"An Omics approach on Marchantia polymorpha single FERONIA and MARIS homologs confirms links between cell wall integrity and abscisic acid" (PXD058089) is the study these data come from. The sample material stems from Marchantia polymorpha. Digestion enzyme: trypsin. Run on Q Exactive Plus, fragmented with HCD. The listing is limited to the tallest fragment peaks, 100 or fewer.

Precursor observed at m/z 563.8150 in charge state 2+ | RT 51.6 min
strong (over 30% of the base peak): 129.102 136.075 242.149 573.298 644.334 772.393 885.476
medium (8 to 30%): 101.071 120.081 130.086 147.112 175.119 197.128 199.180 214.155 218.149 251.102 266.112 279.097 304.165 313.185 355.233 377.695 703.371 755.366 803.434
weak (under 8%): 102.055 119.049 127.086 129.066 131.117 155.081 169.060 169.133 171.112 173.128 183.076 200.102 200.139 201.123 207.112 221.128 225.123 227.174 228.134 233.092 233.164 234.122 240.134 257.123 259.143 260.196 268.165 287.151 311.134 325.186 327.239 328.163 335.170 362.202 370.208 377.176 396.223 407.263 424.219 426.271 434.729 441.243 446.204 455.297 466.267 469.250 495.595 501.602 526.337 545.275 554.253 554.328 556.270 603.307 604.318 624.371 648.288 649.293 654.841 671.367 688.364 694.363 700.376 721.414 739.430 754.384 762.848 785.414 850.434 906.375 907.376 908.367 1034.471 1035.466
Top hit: GAILQAPVSDR
Confidence: confident
Could also be: none
PTMs: none; Matched intensity: 56%; Bond coverage: 7 of 10; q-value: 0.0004
Explained peaks:
175.119,y1 +R
377.176,y3 +SD
573.298,y5 +PV
287.151,y5++
644.334,y6 +A
772.393,y7 +Q
885.476,y8 +L
129.066,b2 +GA
242.149,b3 +I
355.233,b4 +L
554.328,b6 +QA
556.270,y5-NH3
754.384,y7-H2O
755.366,y7-NH3
377.695,y7-H2O++
434.729,y8-NH3++
466.267,b5-NH3
101.071,a2
214.155,a3
327.239,a4
526.337,a6
169.133,PV-CO internal
197.128,PV internal
199.180,IL-CO internal
200.102,QA internal
227.174,IL internal
268.165,APV internal
313.185,LQA internal
396.223,QAPV internal
426.271,AILQ internal